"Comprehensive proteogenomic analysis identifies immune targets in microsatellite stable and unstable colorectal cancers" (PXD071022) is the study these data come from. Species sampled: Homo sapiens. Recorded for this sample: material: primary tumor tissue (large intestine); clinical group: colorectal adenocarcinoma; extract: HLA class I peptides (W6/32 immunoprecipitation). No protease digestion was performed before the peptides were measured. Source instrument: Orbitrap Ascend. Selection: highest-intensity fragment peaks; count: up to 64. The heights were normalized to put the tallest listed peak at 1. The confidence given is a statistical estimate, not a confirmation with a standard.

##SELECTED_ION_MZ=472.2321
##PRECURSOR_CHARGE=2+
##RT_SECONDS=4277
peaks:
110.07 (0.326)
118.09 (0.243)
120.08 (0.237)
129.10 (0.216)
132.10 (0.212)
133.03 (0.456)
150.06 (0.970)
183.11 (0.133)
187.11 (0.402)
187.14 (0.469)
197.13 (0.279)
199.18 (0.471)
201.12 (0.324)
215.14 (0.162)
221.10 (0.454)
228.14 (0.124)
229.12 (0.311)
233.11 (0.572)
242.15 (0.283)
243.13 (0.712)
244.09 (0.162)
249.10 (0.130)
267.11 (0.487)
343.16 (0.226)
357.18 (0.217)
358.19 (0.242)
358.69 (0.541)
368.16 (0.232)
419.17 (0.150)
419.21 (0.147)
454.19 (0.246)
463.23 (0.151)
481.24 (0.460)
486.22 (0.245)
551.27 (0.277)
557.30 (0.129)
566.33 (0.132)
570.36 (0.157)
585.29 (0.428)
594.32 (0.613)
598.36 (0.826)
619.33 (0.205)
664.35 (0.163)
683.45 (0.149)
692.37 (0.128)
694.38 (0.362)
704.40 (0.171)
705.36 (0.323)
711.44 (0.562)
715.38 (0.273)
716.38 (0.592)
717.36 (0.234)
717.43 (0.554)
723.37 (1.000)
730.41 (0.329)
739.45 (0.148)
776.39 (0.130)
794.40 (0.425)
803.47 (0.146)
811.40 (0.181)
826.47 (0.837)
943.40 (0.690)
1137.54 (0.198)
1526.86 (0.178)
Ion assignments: y1 +M at 150.06, y2 +A at 221.10, b2 +HE at 267.11, b3 +T at 368.16, b4 +I at 481.24, b5 +L at 594.32, b6 +E at 723.37, b7 +A at 794.40, b2-H2O at 249.10, b6-H2O at 705.36, b7-H2O at 776.39, a5 at 566.33, imm. H at 110.07
Proposed peptides: {"HETILEAM": "near certain, 99%"}
Matched intensity: 26%; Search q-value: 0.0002; Observed mass: 942.450 Da; Residues whose order the peaks leave open: H1-E2